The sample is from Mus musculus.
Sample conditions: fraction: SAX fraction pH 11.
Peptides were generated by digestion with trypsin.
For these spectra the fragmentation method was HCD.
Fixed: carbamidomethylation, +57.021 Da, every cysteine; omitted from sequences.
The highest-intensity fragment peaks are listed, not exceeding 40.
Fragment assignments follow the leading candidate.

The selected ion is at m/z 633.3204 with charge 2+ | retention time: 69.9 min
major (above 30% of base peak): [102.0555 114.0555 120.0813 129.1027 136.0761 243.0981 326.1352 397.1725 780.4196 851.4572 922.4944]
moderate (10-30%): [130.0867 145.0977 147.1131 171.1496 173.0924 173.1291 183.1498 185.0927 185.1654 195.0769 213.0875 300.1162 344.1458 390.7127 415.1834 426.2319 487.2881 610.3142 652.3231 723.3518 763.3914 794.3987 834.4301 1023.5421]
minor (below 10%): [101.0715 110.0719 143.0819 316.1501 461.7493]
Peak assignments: 851.4572 y7+, 326.1352 b3-H2O+, 780.4196 y6+, 922.4944 y8+, 102.0555 Imm-E, 397.1725 b4-H2O+, 129.1027 y1-H2O+, 243.0981 b2+, 114.0555 b1+, 120.0813 Imm-F, 147.1131 y1+, 1023.5421 y9+, 344.1458 b3+, 610.3142 y4+, 130.0867 y1-NH3+, 426.2319 y7++, 834.4301 y7-NH3+, 390.7127 y6++, 173.0924 TA internal, 763.3914 y6-NH3+, 145.0977 TA-CO internal, 415.1834 b4+, 461.7493 y8++, 143.0819 AA internal, 316.1501 a3+
Sequence: [Acetyl]-AETAAGLCRFK (secure)
Mods: acetylation on the N-terminus; Chemical formula: C54H88N16O17S; Monoisotopic mass: 1264.6234 Da; Error: +2.2 ppm; Explained intensity: 78%; Bond coverage: 7 of 10; From protein: Transducin beta-like protein 3 (Tbl3, Q8C4J7); Location: 2-12; Organism: Mus musculus; Neutral mass: 1264.626 Da; Residues the ladder does not order: G6-L7, C8-F10